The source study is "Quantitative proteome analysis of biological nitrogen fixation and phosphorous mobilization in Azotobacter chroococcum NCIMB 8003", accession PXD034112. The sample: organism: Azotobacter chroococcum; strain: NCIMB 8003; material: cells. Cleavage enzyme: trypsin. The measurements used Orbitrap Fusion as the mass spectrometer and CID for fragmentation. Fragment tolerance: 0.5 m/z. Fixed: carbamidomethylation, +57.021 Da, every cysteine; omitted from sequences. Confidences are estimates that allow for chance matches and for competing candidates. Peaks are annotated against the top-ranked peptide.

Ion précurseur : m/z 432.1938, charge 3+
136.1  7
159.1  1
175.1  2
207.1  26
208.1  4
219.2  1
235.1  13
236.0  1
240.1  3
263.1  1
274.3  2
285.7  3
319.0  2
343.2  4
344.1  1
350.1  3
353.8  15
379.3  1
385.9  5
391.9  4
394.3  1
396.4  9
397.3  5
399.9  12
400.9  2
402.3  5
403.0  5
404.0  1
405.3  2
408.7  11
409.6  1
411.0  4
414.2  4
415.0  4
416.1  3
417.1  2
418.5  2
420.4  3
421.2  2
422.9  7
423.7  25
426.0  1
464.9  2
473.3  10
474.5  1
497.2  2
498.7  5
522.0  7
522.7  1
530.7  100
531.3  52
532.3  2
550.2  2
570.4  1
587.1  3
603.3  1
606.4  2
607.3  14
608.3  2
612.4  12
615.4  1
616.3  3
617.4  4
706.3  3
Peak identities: y5++ = 285.7 | y6++ = 343.2 | y7++ = 399.9 | y8++ = 473.3 | y9++ = 530.7 | y10++ = 612.4 | y10+++ = 408.7 | b2+ = 235.1 | b3+ = 350.1 | a2+ = 207.1 | Imm-Y = 136.1
Possible peptides:
1. AYDM[+15.9949]IDNHGSR | confident
Formula: C52H79N17O20S
Theoretical neutral mass: 1293.5408 Da
Cleavages seen: 6 of 10
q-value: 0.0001